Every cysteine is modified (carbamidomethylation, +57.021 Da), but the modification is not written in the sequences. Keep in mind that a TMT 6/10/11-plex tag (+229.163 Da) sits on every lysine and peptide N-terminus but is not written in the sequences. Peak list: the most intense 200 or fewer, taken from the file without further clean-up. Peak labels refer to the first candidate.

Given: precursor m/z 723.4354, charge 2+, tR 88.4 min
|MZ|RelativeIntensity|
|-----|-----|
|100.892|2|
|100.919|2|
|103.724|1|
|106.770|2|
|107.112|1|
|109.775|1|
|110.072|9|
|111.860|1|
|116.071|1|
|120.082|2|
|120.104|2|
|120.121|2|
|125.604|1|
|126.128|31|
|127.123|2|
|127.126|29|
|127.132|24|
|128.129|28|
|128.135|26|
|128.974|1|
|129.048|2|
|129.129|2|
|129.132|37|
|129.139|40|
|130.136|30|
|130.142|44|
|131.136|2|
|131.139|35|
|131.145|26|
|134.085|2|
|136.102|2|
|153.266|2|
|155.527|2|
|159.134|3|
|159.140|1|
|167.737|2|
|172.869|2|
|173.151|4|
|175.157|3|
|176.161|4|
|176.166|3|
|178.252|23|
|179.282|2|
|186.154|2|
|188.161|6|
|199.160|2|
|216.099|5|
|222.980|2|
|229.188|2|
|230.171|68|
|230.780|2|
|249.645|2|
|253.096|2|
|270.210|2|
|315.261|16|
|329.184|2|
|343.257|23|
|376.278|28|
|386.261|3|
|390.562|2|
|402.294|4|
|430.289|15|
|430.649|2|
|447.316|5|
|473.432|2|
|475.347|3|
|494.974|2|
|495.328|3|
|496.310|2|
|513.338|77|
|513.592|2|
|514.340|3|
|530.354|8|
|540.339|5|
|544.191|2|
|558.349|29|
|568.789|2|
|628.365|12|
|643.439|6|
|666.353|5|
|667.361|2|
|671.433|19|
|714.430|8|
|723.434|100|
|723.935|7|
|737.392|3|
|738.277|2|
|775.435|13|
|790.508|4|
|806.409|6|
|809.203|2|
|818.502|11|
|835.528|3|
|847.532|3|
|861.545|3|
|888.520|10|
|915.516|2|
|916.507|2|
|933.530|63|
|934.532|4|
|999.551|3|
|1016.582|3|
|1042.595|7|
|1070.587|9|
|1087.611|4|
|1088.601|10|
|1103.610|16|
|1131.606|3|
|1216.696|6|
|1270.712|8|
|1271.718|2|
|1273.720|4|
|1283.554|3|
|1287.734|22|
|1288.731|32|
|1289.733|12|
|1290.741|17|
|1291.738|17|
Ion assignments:
- y1 +K, 376.28
- y2 +H, 513.34
- y3 +D, 628.37
- y4 +F, 775.44
- y5 +L, 888.52
- y6 +Q, 1016.58
- y7 +S, 1103.61
- b1 +L, 343.26
- b2 +S, 430.29
- b3 +Q, 558.35
- b4 +L, 671.43
- b5 +F, 818.50
- b6 +D, 933.53
- b7 +H, 1070.59
- y2-H2O, 495.33
- y2-NH3, 496.31
- y6-NH3, 999.55
- b3-H2O, 540.34
- b6-H2O, 915.52
- b6-NH3, 916.51
- a1, 315.26
- a2, 402.29
- a3, 530.35
- a4, 643.44
- a5, 790.51
- a7, 1042.60
- prec-H2O 2+, 714.43
- prec 2+, 723.43
- int(SQ), 216.10
- int(DH), 253.10
- int(SQL), 329.18
- immonium H, 110.07
- immonium F, 120.08
- cleaved tag, 230.17
- reporter ion, 126.13
- reporter ion, 127.12
- reporter ion, 127.13
- reporter ion, 127.13
- reporter ion, 128.13
- reporter ion, 128.14
- reporter ion, 129.13
- reporter ion, 129.13
- reporter ion, 129.14
- reporter ion, 130.14
- reporter ion, 130.14
- reporter ion, 131.14
- reporter ion, 131.14
- reporter ion, 131.15
- y2 M+1, 514.34
- prec 2+ M+1, 723.94
- b6 M+1, 934.53
Sequence: LSQLFDHK
Reliability: 99%
Chemical formula: C61[13C]8H110N14[15N]2O17; Precursor error: +8.2 ppm; Backbone bonds with an ion: 7 of 7; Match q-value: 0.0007; Protein match: ABC transporter related (Dhaf_4465, B8FVR6); Residues: 424-431; Protein's organism: Desulfitobacterium hafniense; Measured neutral mass: 1444.856 Da

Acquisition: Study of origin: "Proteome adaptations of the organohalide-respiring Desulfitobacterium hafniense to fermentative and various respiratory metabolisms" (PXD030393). The biological source of the sample is Desulfitobacterium hafniense DCB-2. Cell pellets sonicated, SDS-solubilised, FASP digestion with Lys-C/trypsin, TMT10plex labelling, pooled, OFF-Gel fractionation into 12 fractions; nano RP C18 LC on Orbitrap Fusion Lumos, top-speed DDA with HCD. Sample conditions: strain: DCB-2; material: cells; extract: OFF-Gel peptide fraction; fraction: 10. Enzymatic digestion was performed using trypsin. Fragment spectra were generated by HCD and measured on Orbitrap Fusion Lumos.